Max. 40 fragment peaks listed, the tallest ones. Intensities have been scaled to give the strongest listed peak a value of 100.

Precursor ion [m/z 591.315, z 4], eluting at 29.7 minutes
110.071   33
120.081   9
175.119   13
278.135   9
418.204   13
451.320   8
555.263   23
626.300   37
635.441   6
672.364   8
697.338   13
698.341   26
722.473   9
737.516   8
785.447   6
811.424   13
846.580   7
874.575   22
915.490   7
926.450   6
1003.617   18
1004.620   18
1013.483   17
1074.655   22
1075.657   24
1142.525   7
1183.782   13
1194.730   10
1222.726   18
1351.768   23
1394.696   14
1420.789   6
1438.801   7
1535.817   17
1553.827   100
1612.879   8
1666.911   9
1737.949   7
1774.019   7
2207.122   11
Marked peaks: 110.071 -> immonium H, 120.081 -> immonium F, 175.119 -> y1, 278.135 -> y4++, 418.204 -> y3, 555.263 -> y4, 626.300 -> y5, 697.338 -> y6, 737.516 -> b1, 846.580 -> a2, 874.575 -> b2, 1003.617 -> b3, 1004.620 -> b3 isotope, 1074.655 -> b4, 1075.657 -> b4 isotope
Interpretation: (+304.21)-K(+304.21)HEAFESDLAAHQDR
Chance of being right: 99%
Competing matches: -
PTMs: a TMTpro tag on the N-terminus and a TMTpro tag on K1; Monoisotopic mass: 2361.2323 Da; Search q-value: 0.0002; Stretches of unproven order: F5-L9, Q13-D14

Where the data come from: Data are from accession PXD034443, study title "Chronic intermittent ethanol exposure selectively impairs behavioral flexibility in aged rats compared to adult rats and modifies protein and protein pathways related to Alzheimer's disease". The sample material stems from Rattus norvegicus. The sample: material: hippocampus; time: aged (70 weeks old at start); tmt mix: ethanol gavage and water gavage rats; fraction: 21. The protein sample was treated with trypsin for digestion. What were the spectra measured on? Q Exactive HF.